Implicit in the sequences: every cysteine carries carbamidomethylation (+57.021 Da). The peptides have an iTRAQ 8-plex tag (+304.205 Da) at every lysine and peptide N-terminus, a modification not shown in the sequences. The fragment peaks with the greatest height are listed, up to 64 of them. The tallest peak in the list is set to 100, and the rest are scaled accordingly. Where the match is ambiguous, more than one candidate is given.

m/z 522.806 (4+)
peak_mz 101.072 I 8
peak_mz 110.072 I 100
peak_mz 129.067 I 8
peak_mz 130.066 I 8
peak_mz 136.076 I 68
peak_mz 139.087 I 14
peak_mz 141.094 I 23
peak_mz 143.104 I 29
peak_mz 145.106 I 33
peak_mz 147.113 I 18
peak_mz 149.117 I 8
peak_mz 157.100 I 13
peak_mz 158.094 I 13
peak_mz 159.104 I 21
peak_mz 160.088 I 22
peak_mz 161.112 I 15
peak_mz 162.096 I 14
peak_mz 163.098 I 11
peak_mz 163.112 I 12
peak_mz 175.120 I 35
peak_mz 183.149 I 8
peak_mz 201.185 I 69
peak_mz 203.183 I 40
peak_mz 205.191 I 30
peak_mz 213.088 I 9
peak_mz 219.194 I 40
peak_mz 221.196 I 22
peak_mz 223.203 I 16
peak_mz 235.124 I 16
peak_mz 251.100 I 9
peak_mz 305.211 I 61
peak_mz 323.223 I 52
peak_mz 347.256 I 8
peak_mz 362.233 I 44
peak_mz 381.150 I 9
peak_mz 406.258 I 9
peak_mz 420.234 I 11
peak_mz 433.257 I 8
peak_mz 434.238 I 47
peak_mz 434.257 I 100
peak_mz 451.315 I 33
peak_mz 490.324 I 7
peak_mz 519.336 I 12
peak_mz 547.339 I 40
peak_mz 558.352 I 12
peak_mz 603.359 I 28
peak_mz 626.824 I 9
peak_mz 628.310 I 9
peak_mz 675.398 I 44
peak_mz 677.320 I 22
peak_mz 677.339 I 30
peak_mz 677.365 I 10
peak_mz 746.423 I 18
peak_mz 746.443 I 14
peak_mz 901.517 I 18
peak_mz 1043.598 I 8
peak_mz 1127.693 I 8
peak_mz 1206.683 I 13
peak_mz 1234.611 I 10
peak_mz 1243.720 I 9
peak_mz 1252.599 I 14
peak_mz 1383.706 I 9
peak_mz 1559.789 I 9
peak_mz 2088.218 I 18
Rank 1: ELQAHGADELLKR, 99%
Modified residues: only the fixed ones
Share of listed intensity explained: 33%
Bond coverage: 7 of 12
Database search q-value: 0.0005
Source protein: Arp2/3 complex 34 kDa subunit (ARPC2, A0ABI7YXA9)
Position in protein: 66-78
Stretches of unproven order: G6-E9, L10-K12
Fragment matches: 101.072 [imm. Q] | 110.072 [imm. H] | 158.094 [y1-NH3] | 175.120 [y1] | 305.211 [whole tag] | 381.150 [int(HGAD)] | 406.258 [a1] | 434.257 [b1] | 519.336 [a2] | 547.339 [b2] | 603.359 [y8^2] | 628.310 [b9^2] | 675.398 [b3] | 746.443 [b4]

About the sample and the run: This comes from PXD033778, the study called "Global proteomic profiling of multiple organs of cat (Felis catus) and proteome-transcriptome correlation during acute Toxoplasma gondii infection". Species: Felis catus. Tissue lysed in urea/thiourea, trypsin digestion, 8-plex iTRAQ labelling, SCX into 20 fractions, nanoLC on C18, TripleTOF 5600 data-dependent acquisition. Sample conditions: time: 7 days post-infection. Cleaved with trypsin. Instrument for these spectra: TripleTOF 5600.